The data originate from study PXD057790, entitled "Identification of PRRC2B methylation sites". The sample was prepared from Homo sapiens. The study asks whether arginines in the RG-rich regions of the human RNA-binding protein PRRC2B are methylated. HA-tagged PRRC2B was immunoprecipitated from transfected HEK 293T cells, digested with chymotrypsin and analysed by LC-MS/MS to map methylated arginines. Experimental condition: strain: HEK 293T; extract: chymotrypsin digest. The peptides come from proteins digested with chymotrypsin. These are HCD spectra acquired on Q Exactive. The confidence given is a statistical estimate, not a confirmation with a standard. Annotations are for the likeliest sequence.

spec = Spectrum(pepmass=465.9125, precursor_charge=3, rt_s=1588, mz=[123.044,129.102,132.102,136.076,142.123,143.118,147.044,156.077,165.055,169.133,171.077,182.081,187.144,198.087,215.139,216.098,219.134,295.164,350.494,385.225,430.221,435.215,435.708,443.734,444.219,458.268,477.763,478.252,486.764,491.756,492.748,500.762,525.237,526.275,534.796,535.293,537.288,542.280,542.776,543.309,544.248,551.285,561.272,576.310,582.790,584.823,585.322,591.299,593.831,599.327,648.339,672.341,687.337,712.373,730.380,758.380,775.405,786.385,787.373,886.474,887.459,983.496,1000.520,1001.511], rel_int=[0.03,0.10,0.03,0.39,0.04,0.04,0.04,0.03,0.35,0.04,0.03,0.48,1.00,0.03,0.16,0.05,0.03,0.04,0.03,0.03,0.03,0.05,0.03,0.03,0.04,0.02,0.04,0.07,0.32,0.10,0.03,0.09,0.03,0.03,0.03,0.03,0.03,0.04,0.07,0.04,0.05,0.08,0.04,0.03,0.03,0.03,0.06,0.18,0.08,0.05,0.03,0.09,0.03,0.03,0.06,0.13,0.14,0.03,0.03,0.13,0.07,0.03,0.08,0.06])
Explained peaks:
182.081	y1 +Y
295.164	y2 +L
591.299	y10(2+)
215.139	b2 +TI
458.268	b4 +SR
687.337	b6 +DN
758.380	b7 +A
886.474	b8 +K
1000.520	b9 +N
500.762	b9(2+)
551.285	b10(2+) +T
582.790	y10-NH3(2+)
983.496	b9-NH3
491.756	b9-H2O(2+)
542.280	b10-H2O(2+)
542.776	b10-NH3(2+)
187.144	a2
730.380	a7
198.087	int NT-H2O
216.098	int NT
136.076	immonium Y
Likeliest peptide: TISRDNAKNTLY
Chance of being right: 99%
Modifications: none
Calculated mass: 1394.7154 Da
Matched intensity: 57%
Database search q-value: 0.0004